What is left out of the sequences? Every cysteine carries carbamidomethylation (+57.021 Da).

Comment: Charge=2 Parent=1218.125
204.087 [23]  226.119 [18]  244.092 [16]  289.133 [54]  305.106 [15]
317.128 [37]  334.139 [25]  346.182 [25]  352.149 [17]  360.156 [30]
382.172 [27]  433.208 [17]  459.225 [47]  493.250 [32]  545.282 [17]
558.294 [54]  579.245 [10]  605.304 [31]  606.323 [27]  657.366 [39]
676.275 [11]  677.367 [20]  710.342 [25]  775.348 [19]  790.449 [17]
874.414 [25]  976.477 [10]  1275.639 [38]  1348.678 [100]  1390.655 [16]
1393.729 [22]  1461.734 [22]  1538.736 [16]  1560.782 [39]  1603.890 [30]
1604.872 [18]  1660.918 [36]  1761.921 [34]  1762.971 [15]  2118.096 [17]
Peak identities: 1660.918 is y15; 493.250 is y4; 1603.890 is y14; 360.156 is b3; 346.182 is y3; 677.367 is y6; 790.449 is y7
Proposed peptides:
1. EMVNEATGPINFTQLLALFGNR	0.90
PTMs: none; Matched intensity: 17%; Cleavages seen: 7 of 21; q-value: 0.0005; Source protein: EF-hand domain-containing protein (PSYICH_LOCUS14767, A0A9P0D530); Protein positions: 95-116; Organism: Psylliodes chrysocephalus; Precursor neutral mass: 2434.235 Da; Cleavage: one end was not made by the enzyme; Residues the ladder does not order: E1-V3, N4-T7, P9-L15, A17-L18, G20-R22

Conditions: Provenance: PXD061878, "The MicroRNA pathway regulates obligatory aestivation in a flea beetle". The sample under study is from Psylliodes chrysocephalus. The proteins underwent trypsin digestion. Note that the data were acquired on Q Exactive with HCD fragmentation.